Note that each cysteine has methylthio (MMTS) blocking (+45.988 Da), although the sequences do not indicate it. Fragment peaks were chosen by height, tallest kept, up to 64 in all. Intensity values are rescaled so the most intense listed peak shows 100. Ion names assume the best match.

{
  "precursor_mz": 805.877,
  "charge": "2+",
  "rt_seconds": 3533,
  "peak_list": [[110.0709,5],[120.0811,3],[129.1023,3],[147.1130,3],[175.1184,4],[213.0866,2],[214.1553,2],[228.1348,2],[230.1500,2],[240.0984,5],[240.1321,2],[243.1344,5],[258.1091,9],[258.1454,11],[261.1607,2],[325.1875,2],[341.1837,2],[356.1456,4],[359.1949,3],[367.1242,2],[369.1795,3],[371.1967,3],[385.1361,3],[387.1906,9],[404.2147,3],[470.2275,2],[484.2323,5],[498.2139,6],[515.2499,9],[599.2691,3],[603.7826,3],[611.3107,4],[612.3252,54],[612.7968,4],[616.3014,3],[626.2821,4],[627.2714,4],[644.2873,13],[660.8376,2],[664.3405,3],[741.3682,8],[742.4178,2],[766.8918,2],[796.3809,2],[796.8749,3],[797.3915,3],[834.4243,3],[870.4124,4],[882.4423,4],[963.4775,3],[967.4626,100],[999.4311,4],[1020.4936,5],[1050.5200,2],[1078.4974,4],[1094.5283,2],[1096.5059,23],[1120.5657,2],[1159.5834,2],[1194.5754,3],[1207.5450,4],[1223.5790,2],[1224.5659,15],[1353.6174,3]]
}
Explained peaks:
m/z 175.1184: y1 +R
m/z 612.3252: y5
m/z 741.3682: y6 +E
m/z 870.4124: y7 +E
m/z 967.4626: y8 +P
m/z 484.2323: y8²⁺
m/z 1096.5059: y9 +E
m/z 1224.5659: y10 +Q
m/z 612.7968: y10²⁺
m/z 1353.6174: y11 +E
m/z 258.1454: b3 +SGL
m/z 387.1906: b4 +E
m/z 515.2499: b5 +Q
m/z 644.2873: b6 +E
m/z 999.4311: b9 +PEE
m/z 1078.4974: y9-H2O
m/z 1207.5450: y10-NH3
m/z 603.7826: y10-H2O²⁺
m/z 240.1321: b3-H2O
m/z 369.1795: b4-H2O
m/z 498.2139: b5-NH3
m/z 626.2821: b6-H2O
m/z 627.2714: b6-NH3
m/z 230.1500: a3
m/z 359.1949: a4
m/z 796.8749: precursor-H2O²⁺
m/z 240.0984: internal-EQ-H2O
m/z 243.1344: internal-LE
m/z 258.1091: internal-EQ
m/z 356.1456: internal-EPE
Peptide: SGLEQEPEEPPGWR
Match probability: 99%
Mods: none
Matched intensity: 79%
Backbone bonds with an ion: 8 of 13
From protein: Rho guanine nucleotide exchange factor 1 (Arhgef1, Q9Z1I6)
Residues: 384-397
Order not fixed by the main ion series: S1-L3, P10-W13

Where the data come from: Sample species: Rattus norvegicus. Recorded for this sample: strain: BXH6 recombinant inbred; material: liver; genotype: Tuft1 nonsense mutant. Proteolytic enzyme: trypsin. Acquisition: HCD on Orbitrap Exploris 480.